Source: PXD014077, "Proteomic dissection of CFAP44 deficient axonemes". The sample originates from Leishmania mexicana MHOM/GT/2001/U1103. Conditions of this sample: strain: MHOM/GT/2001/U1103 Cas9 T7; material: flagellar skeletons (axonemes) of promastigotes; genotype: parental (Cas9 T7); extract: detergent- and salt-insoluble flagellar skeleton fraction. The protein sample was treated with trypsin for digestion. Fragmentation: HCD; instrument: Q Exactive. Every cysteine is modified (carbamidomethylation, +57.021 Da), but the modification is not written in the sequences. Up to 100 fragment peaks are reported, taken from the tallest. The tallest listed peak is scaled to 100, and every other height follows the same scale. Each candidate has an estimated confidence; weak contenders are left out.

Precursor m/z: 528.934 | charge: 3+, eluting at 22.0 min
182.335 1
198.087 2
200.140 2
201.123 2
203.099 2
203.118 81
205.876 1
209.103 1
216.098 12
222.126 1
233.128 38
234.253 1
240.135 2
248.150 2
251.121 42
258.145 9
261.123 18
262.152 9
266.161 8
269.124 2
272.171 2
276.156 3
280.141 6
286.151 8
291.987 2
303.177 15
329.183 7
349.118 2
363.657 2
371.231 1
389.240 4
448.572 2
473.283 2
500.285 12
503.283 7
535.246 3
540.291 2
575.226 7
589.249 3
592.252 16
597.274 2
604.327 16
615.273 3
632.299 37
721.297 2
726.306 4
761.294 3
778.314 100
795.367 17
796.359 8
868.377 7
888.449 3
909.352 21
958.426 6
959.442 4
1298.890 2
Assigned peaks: 258.145 = y(2)-H2O, 276.156 = y(2), 280.141 = b(3), 371.231 = y(3)-H2O, 389.240 = y(3), 503.283 = y(4), 604.327 = y(5), 868.377 = b(8)
Proposed sequence: AAHKTEDDITNLEK (90%)
Molecular formula: C66H109N19O26
Share of listed intensity explained: 9%
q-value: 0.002
Source protein: BRE1 E3 ubiquitin ligase (LMXM_32_0590, E9B3P0)
Residues the ladder does not order: A1-H3, K4-D8, E13-K14
Likely interfering peptide: PYYPSGESR (2+), giving 261.123 = b(2), 262.152 = y(2), 535.246 = y(5), 632.299 = y(6), 795.367 = y(7), 958.426 = y(8)